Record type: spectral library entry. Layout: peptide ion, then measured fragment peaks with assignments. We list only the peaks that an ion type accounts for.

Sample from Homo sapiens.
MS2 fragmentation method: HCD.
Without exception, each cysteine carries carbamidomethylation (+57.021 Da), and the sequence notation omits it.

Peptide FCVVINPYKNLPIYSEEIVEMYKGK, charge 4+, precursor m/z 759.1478
102.056 [11] [imm(E)]
104.054 [5] [imm(M)]
120.081 [100] [imm(F)]
129.103 [34] [y1-H2O]
136.076 [42] [imm(Y)]
171.150 [9] [internal VV-CO]
183.150 [14] [internal LP-CO]
185.165 [8] [internal VI-CO]
199.145 [12] [internal VV]
200.139 [5] [internal IN-CO]
204.135 [14] [y2]
211.145 [11] [internal LP]
213.161 [6] [internal VI]
228.135 [8] [internal IN]
229.119 [5] [internal VE]
232.112 [6] [internal CV-CO]
260.108 [7] [internal CV]
280.112 [13] [a2]
292.165 [7] [internal YK]
308.107 [50] [b2]
332.230 [13] [y3]
346.127 [6] [internal SEE]
359.178 [7] [internal CVV]
374.208 [5] [internal PIY]
407.176 [15] [b3]
495.295 [10] [y4]
506.243 [6] [b4]
616.347 [7] [internal PYKNL]
618.318 [7] [b10²⁺]
626.333 [15] [y5]
656.826 [5] [y11²⁺]
674.857 [5] [b11²⁺]
719.328 [5] [internal PIYSEE]
723.385 [5] [b12²⁺]
738.363 [9] [y12²⁺]
755.380 [28] [y6]
767.739 [5] [y19³⁺]
843.434 [27] [y14²⁺]
854.446 [32] [y7]
876.467 [9] [y22³⁺]
909.491 [17] [y23³⁺]
967.529 [15] [y8]
1096.575 [13] [y9]
1151.099 [8] [y19²⁺]
1225.623 [6] [y10]
1255.667 [5] [y21-H2O²⁺]
1312.643 [14] [y11]
1348.713 [8] [b11]
1475.714 [10] [y12]
Estimated confidence: 99%